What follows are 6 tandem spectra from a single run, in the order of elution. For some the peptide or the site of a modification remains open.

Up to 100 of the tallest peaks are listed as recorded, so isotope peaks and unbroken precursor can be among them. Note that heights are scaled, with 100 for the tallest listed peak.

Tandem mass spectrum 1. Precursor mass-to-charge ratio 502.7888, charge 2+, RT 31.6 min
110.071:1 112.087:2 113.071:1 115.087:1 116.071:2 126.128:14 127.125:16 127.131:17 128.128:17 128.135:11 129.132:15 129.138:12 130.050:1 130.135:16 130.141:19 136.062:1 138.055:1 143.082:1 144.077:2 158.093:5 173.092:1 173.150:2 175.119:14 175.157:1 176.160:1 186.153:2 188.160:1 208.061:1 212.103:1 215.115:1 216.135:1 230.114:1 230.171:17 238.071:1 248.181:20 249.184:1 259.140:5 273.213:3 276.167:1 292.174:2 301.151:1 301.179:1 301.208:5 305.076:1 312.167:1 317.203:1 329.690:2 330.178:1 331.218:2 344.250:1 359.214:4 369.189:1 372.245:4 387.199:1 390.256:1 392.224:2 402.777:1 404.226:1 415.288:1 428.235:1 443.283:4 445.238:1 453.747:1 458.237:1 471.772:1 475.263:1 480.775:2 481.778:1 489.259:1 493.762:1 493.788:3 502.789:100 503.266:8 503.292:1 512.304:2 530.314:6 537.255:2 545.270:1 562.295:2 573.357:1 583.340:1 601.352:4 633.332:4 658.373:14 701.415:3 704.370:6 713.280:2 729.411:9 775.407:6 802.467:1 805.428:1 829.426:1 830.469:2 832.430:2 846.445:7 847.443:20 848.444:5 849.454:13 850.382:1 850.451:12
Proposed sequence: (tmt)-AAASAGATR (98%)
Elemental formula: C38[13C]4H74N13[15N]O14 | Error: +1.7 ppm | Bond coverage: 8 of 8 | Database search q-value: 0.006 | Protein match: ER membrane protein complex subunit 10 (EMC10, Q5UCC4) | Residues: 2-10
Peak identities: 112.087 [immonium R-NH3], 126.128 [reporter], 127.125 [reporter], 127.131 [reporter], 128.128 [reporter], 128.135 [reporter], 129.132 [reporter], 129.138 [reporter], 130.135 [reporter], 130.141 [reporter], 158.093 [y1-NH3], 175.119 [y1], 212.103 [internal AAS-H2O], 230.114 [internal AAS], 230.171 [cleaved tag], 259.140 [y2-NH3], 273.213 [a1], 276.167 [y2], 301.151 [internal AASA], 301.208 [b1], 330.178 [y3-NH3], 344.250 [a2], 372.245 [b2], 387.199 [y4-NH3], 404.226 [y4], 415.288 [a3], 443.283 [b3], 458.237 [y5-NH3], 475.263 [y5], 493.788 [parent-H2O 2+], 502.789 [parent 2+], 503.292 [parent 2+ M+1], 512.304 [b4-H2O], 530.314 [b4], 545.270 [y6-NH3], 562.295 [y6], 573.357 [a5], 583.340 [b5-H2O], 601.352 [b5], 633.332 [y7], 658.373 [b6], 701.415 [a7], 704.370 [y8], 729.411 [b7]

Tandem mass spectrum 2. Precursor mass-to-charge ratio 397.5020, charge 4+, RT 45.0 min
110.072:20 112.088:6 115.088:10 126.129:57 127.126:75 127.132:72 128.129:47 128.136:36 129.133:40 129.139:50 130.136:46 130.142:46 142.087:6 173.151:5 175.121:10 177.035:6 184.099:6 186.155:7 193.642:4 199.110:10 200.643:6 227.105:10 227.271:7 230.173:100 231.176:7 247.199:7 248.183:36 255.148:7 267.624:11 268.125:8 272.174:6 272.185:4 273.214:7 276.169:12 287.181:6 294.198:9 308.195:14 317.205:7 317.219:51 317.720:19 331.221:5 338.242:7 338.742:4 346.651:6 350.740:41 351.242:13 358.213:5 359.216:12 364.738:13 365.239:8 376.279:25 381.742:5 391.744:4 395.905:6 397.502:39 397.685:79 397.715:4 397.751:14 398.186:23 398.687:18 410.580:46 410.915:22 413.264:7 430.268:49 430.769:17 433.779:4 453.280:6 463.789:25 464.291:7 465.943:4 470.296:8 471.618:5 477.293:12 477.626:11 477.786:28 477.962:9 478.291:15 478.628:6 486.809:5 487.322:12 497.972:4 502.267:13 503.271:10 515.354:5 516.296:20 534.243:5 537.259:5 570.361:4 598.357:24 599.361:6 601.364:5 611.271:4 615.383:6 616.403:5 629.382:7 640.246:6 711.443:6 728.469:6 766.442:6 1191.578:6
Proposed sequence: (tmt)-RTQIPETRK(tmt) (95%)
Elemental formula: C63[13C]8H125N19[15N]2O19 | Error: +7.5 ppm | Bond coverage: 7 of 8 | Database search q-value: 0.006 | Protein match: Isoform 2 of Zinc finger protein 747 (ZNF747, Q9BV97-2) | Residues: 159-167
Peak identities: 112.088 [immonium R-NH3], 126.129 [reporter], 127.126 [reporter], 127.132 [reporter], 128.129 [reporter], 128.136 [reporter], 129.133 [reporter], 129.139 [reporter], 130.136 [reporter], 130.142 [reporter], 193.642 [b1 2+], 230.173 [cleaved tag], 231.176 [cleaved tag M+1], 287.181 [y5 3+], 308.195 [b3 2+], 317.219 [y3 2+], 317.720 [y3 2+ M+1], 364.738 [b4 2+], 365.239 [b4 2+ M+1], 376.279 [y1], 381.742 [y4 2+], 397.502 [parent 4+], 397.751 [parent 4+ M+1], 413.264 [b5 2+], 430.268 [y5 2+], 430.769 [y5 2+ M+1], 470.296 [b2-NH3], 477.786 [b6 2+], 478.291 [b6 2+ M+1], 486.809 [y6 2+], 487.322 [b2], 515.354 [y2-NH3], 598.357 [b3-NH3], 599.361 [b3-NH3 M+1], 601.364 [y8 2+], 615.383 [b3], 616.403 [y3-NH3], 711.443 [b4-NH3], 728.469 [b4]

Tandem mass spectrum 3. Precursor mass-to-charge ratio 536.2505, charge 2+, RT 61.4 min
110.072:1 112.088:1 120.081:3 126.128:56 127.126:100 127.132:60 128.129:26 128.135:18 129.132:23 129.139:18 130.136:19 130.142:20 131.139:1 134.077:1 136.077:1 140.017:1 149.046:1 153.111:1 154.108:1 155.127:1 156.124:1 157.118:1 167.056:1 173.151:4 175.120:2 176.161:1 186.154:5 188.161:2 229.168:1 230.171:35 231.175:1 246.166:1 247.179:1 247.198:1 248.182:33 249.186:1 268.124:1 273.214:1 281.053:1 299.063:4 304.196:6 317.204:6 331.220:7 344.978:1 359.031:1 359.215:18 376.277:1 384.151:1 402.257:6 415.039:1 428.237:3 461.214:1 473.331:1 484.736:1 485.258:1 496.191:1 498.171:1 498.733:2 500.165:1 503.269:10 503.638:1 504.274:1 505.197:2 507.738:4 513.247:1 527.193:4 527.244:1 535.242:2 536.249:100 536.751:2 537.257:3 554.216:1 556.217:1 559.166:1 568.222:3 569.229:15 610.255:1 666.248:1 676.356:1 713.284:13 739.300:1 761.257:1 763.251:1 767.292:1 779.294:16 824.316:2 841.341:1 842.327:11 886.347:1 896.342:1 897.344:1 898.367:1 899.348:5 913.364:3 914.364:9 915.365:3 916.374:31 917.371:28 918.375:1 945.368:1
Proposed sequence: no confident match

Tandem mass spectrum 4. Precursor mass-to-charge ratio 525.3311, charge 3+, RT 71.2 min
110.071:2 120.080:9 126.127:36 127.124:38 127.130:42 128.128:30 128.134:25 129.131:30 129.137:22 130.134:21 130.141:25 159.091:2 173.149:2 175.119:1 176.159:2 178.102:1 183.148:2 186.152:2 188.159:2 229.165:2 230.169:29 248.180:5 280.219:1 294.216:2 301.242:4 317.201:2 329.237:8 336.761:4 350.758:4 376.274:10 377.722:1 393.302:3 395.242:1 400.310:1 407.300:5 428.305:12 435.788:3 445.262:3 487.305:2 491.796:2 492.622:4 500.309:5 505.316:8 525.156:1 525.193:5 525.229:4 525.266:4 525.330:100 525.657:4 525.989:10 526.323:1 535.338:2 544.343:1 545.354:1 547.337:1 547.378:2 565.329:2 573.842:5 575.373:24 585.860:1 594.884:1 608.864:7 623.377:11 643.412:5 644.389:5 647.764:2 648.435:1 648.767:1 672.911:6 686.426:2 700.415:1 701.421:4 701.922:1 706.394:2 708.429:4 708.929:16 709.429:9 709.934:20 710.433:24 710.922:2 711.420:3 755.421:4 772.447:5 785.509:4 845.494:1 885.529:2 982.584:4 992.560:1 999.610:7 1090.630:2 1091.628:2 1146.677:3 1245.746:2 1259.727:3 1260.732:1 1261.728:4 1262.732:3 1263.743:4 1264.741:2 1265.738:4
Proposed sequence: (tmt)-VVFPLQREK(tmt) (90%)
Elemental formula: C68[13C]8H126N16[15N]2O17 | Error: -2.7 ppm | Bond coverage: 6 of 8 | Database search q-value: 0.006 | Protein match: DNA polymerase theta (POLQ, O75417) | Residues: 2210-2218
Peak identities: 120.080 [immonium F], 126.127 [reporter], 127.124 [reporter], 127.130 [reporter], 128.128 [reporter], 128.134 [reporter], 129.131 [reporter], 129.137 [reporter], 130.134 [reporter], 130.141 [reporter], 230.169 [cleaved tag], 301.242 [a1], 329.237 [b1], 376.274 [y1], 395.242 [y4 2+], 400.310 [a2], 428.305 [b2], 487.305 [y2-H2O], 491.796 [y6-NH3 2+], 500.309 [y6 2+], 505.316 [y2], 525.330 [parent 3+], 535.338 [b7 2+], 547.378 [a3], 565.329 [y7-NH3 2+], 573.842 [y7 2+], 575.373 [b3], 623.377 [y8 2+], 643.412 [y3-H2O], 644.389 [y3-NH3], 772.447 [y4-NH3], 785.509 [b5], 885.529 [y5-NH3], 982.584 [y6-NH3], 999.610 [y6], 1146.677 [y7], 1245.746 [y8]

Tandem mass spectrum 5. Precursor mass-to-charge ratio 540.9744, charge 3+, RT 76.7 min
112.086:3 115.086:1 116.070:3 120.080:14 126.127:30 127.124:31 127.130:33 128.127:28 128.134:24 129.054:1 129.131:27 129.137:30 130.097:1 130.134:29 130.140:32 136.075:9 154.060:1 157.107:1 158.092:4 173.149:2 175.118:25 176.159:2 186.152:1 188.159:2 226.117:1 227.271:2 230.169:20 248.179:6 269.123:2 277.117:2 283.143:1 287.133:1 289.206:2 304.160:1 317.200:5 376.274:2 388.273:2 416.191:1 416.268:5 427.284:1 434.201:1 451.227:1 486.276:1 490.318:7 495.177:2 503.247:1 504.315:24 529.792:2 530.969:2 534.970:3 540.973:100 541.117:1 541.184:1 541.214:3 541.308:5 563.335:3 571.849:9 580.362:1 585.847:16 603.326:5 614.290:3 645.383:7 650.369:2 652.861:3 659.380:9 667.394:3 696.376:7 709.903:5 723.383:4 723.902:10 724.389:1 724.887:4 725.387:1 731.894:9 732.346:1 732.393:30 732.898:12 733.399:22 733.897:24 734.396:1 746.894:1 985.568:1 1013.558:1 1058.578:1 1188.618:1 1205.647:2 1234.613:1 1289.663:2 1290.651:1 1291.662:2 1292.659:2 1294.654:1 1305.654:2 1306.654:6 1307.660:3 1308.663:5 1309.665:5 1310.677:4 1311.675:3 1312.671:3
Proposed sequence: (tmt)-SVFSK(tmt)YFER (98%)
Elemental formula: C71[13C]8H119N15[15N]2O19 | Error: -3.9 ppm | Bond coverage: 8 of 8 | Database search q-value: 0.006 | Protein match: Antiviral innate immune response receptor RIG-I (RIGI, O95786) | Residues: 308-316
Peak identities: 112.086 [immonium R-NH3], 120.080 [immonium F], 126.127 [reporter], 127.124 [reporter], 127.130 [reporter], 128.127 [reporter], 128.134 [reporter], 129.131 [reporter], 129.137 [reporter], 130.134 [reporter], 130.140 [reporter], 136.075 [immonium Y], 157.107 [y1-H2O], 158.092 [y1-NH3], 175.118 [y1], 226.117 [y3 2+], 230.169 [cleaved tag], 277.117 [internal FE], 287.133 [y2-NH3], 289.206 [a1], 304.160 [y2], 317.200 [b1], 388.273 [a2], 416.268 [b2], 434.201 [y3-NH3], 451.227 [y3], 486.276 [y5 2+], 504.315 [b5 2+], 529.792 [y6 2+], 534.970 [parent-H2O 3+], 540.973 [parent 3+], 563.335 [b3], 585.847 [b6 2+], 603.326 [y7 2+], 614.290 [y4], 650.369 [b4], 652.861 [y8 2+], 659.380 [b7 2+], 723.902 [b8 2+], 1058.578 [y6], 1188.618 [y7-NH3], 1205.647 [y7]

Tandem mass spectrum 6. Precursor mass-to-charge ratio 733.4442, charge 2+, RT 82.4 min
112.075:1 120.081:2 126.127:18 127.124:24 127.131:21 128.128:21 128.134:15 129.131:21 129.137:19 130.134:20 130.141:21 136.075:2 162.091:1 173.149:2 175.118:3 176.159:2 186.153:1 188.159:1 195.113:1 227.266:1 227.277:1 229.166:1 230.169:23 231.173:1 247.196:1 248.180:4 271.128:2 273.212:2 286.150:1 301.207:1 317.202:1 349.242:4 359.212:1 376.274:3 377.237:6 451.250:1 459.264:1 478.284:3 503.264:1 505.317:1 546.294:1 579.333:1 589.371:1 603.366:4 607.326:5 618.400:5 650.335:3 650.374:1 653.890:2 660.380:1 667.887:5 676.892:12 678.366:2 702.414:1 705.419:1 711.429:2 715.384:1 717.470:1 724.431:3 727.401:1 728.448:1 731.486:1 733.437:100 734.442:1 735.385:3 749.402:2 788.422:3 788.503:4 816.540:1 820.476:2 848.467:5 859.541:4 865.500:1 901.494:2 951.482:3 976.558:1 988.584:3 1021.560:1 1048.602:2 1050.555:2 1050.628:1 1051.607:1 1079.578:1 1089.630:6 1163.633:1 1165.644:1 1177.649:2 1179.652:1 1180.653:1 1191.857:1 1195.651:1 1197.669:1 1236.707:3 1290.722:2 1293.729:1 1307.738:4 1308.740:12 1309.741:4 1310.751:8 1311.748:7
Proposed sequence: not identified

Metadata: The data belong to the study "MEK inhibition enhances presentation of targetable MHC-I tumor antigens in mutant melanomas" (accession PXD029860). The sample analysed here came from Homo sapiens. Experimental condition: strain: SK-MEL-28; material: melanoma cells. Enzymatic digestion was performed using trypsin. Instrument: Orbitrap Exploris 480 (fragmentation by HCD).